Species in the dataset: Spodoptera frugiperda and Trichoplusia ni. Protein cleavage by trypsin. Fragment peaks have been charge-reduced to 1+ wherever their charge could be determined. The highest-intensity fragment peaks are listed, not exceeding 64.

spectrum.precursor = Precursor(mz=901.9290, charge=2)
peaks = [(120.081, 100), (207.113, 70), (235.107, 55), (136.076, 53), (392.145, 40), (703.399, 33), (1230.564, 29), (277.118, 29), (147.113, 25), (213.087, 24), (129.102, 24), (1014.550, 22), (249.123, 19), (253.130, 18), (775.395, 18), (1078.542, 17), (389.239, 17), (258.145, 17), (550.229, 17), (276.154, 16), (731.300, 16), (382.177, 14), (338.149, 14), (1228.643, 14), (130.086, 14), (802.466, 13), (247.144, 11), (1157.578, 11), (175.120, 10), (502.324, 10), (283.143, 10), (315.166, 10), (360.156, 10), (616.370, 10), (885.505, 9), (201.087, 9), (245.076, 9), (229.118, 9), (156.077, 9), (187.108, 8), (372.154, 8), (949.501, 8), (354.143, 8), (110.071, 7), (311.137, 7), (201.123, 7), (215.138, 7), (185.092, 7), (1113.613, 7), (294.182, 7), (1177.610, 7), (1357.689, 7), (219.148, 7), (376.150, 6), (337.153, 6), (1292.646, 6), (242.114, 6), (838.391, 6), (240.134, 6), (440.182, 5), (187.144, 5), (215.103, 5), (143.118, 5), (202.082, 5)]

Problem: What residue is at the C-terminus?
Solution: Lysine, written K.

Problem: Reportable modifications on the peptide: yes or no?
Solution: Yes, list oxidation on M8.

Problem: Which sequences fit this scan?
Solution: AYFEDVEM[Oxidation]VSNLLEK
Match confidence: very high

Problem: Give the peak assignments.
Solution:
147.11: y1 +K
276.15: y2 +E
389.24: y3 +L
502.32: y4 +L
616.37: y5 +N
703.40: y6 +S
802.47: y7 +V
949.50: y8 +M[Oxidation]
1078.54: y9 +E
1177.61: y10 +V
1292.65: y11 +D
235.11: b2 +AY
382.18: b3 +F
129.10: y1-H2O
130.09: y1-NH3
258.15: y2-H2O
885.51: y8-CH4SO
1014.55: y9-CH4SO
1113.61: y10-CH4SO
1228.64: y11-CH4SO
1357.69: y12-CH4SO
207.11: a2
187.11: int. VS
201.12: int. VE-CO
202.08: int. SN
215.10: int. DV
229.12: int. VE
245.08: int. ED
249.12: int. FE-CO
277.12: int. FE
283.14: int. YF-CO
311.14: int. YF
315.17: int. SNL
392.15: int. FED
440.18: int. YFE
120.08: imm(F)
136.08: imm(Y)

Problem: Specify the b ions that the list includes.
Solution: b2 and b3.